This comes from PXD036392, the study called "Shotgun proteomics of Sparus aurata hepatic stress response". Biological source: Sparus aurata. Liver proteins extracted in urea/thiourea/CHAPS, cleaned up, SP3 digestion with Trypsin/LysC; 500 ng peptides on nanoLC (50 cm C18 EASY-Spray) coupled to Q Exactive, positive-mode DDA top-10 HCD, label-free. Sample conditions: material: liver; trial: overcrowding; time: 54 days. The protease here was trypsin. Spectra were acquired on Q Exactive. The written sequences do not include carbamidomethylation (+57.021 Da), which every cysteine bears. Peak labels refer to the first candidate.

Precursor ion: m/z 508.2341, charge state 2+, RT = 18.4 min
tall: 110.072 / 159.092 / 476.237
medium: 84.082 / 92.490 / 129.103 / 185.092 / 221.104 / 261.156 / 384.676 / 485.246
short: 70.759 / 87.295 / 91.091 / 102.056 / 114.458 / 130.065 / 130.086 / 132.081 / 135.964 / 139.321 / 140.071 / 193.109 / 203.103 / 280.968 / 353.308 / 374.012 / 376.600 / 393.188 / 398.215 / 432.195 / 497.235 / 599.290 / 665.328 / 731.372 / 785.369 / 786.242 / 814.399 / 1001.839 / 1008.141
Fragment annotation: 261.156 y(2) +NK, 398.215 y(3) +H, 485.246 y(4) +S, 599.290 y(5) +N, 785.369 y(6) +W, 393.188 y(6)²⁺, 129.103 y(1)-H2O, 130.086 y(1)-NH3, 384.676 y(6)-NH3²⁺, 102.056 a(1), 203.103 a(2), 84.082 K-NH3 immonium, 110.072 H immonium, 159.092 W immonium
Call: ETWNSHNK, confident
Calculated mass: 1014.4519 Da; Precursor mass error: +1.7 ppm; Intensity explained: 53%; Bonds covered: 5 of 7; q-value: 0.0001; Protein match: Serine hydroxymethyltransferase (SHMT1, A0A671WIA5); Location: 15-22; Measured neutral mass: 1014.454 Da; Order not shown by the fragments: E1-T2, N7-K8